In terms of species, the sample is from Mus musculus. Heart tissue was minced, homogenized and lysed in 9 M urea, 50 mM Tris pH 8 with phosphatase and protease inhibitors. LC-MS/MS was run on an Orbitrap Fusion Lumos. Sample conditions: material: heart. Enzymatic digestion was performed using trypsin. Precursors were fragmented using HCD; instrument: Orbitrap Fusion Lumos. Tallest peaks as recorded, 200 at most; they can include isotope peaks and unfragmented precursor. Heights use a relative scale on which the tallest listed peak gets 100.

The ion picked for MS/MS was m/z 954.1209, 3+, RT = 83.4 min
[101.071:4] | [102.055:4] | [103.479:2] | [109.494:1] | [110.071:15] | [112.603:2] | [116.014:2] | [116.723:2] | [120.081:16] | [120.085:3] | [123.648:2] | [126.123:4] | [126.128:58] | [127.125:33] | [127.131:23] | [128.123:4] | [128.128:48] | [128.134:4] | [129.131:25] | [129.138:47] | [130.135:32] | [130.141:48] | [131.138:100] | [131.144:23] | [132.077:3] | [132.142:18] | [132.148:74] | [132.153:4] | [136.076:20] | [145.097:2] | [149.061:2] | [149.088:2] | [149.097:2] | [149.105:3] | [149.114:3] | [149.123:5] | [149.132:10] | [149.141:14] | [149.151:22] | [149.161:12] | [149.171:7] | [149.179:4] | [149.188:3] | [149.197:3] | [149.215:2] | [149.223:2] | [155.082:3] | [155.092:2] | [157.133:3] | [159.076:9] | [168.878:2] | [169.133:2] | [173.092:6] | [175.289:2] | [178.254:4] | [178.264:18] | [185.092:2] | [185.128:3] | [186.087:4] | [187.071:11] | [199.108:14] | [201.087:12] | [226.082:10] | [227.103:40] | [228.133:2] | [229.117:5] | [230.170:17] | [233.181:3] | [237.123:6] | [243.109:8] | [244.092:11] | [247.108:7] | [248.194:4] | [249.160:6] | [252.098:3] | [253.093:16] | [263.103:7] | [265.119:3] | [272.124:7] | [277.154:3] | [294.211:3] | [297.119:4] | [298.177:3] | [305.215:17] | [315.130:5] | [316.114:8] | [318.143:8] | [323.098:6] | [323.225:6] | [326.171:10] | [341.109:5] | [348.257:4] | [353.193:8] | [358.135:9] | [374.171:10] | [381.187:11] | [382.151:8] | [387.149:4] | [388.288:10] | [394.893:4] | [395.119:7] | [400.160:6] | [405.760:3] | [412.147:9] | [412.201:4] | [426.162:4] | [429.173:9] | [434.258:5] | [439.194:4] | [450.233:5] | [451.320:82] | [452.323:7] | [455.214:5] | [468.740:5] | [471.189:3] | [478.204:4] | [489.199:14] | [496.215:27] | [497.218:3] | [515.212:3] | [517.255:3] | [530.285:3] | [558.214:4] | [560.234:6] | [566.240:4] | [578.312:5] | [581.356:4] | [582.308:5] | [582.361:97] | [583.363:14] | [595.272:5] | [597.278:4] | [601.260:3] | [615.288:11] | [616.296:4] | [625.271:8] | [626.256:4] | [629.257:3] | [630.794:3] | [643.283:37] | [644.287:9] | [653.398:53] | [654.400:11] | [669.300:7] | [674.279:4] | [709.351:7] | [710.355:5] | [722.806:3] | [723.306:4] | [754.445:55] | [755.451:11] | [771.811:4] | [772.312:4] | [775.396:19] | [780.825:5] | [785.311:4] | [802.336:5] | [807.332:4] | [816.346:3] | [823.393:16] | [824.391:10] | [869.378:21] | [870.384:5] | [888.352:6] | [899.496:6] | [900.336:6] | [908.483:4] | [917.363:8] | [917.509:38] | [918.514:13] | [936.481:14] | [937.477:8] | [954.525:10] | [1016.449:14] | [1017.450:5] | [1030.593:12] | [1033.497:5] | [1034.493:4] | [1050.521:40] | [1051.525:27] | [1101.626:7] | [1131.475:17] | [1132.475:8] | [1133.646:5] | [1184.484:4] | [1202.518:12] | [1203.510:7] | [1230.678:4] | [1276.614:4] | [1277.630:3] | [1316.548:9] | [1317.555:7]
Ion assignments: 451.320 = y1 | 582.361 = y2 | 653.398 = y3 | 754.445 = y4 | 917.509 = y5 | 1030.593 = y6 | 1101.626 = y7 | 1230.678 = y8 | 381.187 = b4 | 496.215 = b5 | 643.283 = b6 | 869.378 = b8 | 1016.449 = b9 | 1131.475 = b10 | 566.240 = b10++ | 1202.518 = b11 | 1316.548 = b12 | 722.806 = b13++ | 899.496 = y5-H2O | 478.204 = b5-H2O | 625.271 = b6-H2O | 771.811 = b14-NH3++ | 807.332 = b15-NH3++ | 353.193 = a4 | 615.288 = a6 | 145.097 = internal TA-CO | 155.082 = internal TA-H2O | 157.133 = internal AL-CO | 159.076 = internal DA-CO | 173.092 = internal TA | 185.128 = internal AL | 186.087 = internal AN | 187.071 = internal DA | 199.108 = internal PE-CO | 201.087 = internal AE | 227.103 = internal PE | 237.123 = internal YT-CO | 243.109 = internal NQ | 244.092 = internal QD | 247.108 = internal YT-H2O | 249.160 = internal LY-CO | 253.093 = internal HD | 263.103 = internal DF | 265.119 = internal YT | 272.124 = internal AEA | 277.154 = internal LY | 315.130 = internal QDA | 316.114 = internal DAE | 358.135 = internal NQD | 374.171 = internal FPE | 387.149 = internal DAEA | 400.160 = internal HDF | 429.173 = internal DANQ | 439.194 = internal SVHD | 489.199 = internal DFPE | 497.218 = internal HDFP | 560.234 = internal PEFDA | 674.279 = internal PEFDAN | 101.071 = Imm-Q | 102.055 = Imm-E | 110.071 = Imm-H | 120.081 = Imm-F | 136.076 = Imm-Y | 305.215 = cleaved tag | 126.123 = reporter | 126.128 = reporter | 127.125 = reporter | 127.131 = reporter | 128.123 = reporter | 128.128 = reporter | 128.134 = reporter | 129.131 = reporter | 129.138 = reporter | 130.135 = reporter | 130.141 = reporter | 131.138 = reporter | 131.144 = reporter | 132.142 = reporter | 132.148 = reporter | 132.153 = reporter | 452.323 = y1 13C | 583.363 = y2 13C | 616.296 = a6 13C | 644.287 = b6 13C | 654.400 = y3 13C | 723.306 = b13++ 13C | 755.451 = y4 13C | 772.312 = b14-NH3++ 13C | 870.384 = b8 13C | 918.514 = y5 13C | 1017.450 = b9 13C | 1132.475 = b10 13C | 1317.555 = b12 13C
Likeliest peptide: GSVHDFPEFDANQDAEALYTAMK(+304.21)
Estimated probability: 0.99
Not ruled out: nothing close
Elemental formula: C120[13C]7H187N29[15N]2O42S
Precursor mass error: +2.2 ppm
Intensity explained: 72%
Cleavages seen: 17 of 22
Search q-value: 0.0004
Residues whose order the peaks leave open: G1-H4, P7-E8, D14-A15